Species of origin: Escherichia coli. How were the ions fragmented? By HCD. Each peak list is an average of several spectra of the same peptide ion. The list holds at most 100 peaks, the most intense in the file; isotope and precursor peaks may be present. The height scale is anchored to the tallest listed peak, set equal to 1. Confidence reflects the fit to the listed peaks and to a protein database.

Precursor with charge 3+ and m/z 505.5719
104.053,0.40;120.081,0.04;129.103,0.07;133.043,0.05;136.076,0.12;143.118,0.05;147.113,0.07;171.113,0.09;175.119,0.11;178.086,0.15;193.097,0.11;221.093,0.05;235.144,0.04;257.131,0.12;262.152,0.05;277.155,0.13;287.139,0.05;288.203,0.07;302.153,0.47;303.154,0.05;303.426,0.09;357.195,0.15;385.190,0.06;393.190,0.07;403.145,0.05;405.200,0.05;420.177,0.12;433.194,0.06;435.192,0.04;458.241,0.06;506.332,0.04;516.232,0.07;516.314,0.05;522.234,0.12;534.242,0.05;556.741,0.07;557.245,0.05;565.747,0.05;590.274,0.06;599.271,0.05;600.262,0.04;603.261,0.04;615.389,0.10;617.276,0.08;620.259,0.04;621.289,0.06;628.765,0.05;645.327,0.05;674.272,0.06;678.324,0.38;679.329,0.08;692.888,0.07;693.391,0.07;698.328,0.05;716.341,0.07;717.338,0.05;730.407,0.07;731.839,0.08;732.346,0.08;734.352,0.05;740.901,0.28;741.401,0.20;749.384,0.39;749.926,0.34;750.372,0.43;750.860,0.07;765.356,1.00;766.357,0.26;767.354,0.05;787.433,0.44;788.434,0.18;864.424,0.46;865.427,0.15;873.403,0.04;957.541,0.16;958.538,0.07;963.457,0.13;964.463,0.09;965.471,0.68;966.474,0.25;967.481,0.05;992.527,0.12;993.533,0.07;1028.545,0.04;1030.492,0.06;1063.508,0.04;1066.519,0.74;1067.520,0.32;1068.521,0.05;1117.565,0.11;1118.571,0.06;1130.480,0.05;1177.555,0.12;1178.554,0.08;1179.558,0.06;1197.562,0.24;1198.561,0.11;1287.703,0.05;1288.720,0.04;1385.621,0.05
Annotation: 175.119 -> y1+; 262.152 -> y2+; 393.190 -> y3+; 522.234 -> y4+; 678.324 -> y6+; 765.356 -> y7+; 864.424 -> y8+; 965.471 -> y9+; 1066.519 -> y10+; 171.113 -> b2+; 302.153 -> b3+; 385.190 -> b4-CH4SO+; 143.118 -> a2+; 104.053 -> M immonium; 303.154 -> b3+ isotope; 679.329 -> y6+ isotope; 766.357 -> y7+ isotope; 767.354 -> y7+ 2nd isotope; 865.427 -> y8+ isotope; 966.474 -> y9+ isotope; 967.481 -> y9+ 2nd isotope; 1067.520 -> y10+ isotope; 1068.521 -> y10+ 2nd isotope
Assignment: LGMM[+15.9949]TTVSGVEMSR
Estimated confidence: 65%
Other possibilities: LGM[+15.9949]MTTVSGVEMSR (35%)
Protein: 30S ribosome-binding factor (rbfA, P0A7G2); Taxon: Escherichia coli